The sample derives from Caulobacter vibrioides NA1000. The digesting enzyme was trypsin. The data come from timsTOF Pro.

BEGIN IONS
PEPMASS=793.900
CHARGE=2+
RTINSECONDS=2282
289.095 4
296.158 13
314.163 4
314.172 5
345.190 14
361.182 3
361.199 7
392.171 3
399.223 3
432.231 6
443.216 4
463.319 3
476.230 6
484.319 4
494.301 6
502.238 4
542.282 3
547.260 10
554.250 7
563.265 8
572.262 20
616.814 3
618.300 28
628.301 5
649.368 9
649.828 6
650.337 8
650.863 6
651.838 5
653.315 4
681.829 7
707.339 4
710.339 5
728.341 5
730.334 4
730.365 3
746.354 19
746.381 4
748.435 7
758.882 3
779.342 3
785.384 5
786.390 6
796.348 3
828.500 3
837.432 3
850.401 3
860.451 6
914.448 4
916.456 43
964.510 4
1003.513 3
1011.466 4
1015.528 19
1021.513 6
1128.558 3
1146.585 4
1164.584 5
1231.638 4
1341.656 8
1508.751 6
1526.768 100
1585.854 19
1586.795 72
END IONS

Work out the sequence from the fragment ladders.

Since the precursor at m/z 793.900 has charge 2+, its neutral mass is 1585.785 Da.

For the y series, read from the C-terminus and start from water plus a proton (19.018):
y2 361.199: +342.181 = a gap consistent with R + W
y3 476.230: +115.031 = D
y4 547.260: +71.030 = A
y5 618.300: +71.040 = A
y6 746.354: +128.054 = Q
y8 916.456: +170.102 = a gap consistent with A + V, or G + L/I
y9 1015.528: +99.072 = V
Delta (MH+ - last y): 571.26 = residues left unassigned

Reading from the N-terminal end, the b series starts at a proton (1.007):
b(n) 314.172: +313.165 = residues left unassigned
b(n) 443.216: +129.044 = E
b(n) 572.262: +129.046 = E
b(n) 728.341: +156.079 = a gap consistent with G + V

Given the precursor mass, the b ion at 728.341 and the y ion at 916.456 break bonds that are 57.00 apart: G
Given the precursor mass, the b ion at 728.341 and the y ion at 746.354 break bonds that are 113.10 apart: L/I

Putting the steps together: <gap 313.165>EEVGLQAAD<gap 342.181>. This is not a full sequence. L is written for L/I.

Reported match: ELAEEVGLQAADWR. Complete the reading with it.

ELA weighs 313.164, for the gap of 313.165.
WR weighs 342.180, for the gap of 342.181.
Peptide mass: 1585.774 Da (calculated).

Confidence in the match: 90%
Peak assignments: 361.199: y2+; 476.230: y3+; 547.260: y4+; 618.300: y5+; 746.354: y6+; 916.456: y8+; 1015.528: y9+; 314.172: b3+; 443.216: b4+; 572.262: b5+; 728.341: b7+; 628.301: y11-H2O++; 296.158: b3-H2O+; 554.250: b5-H2O+; 653.315: b6-H2O+; 710.339: b7-H2O+; 785.384: p-NH3++; 399.223: int(EVGL)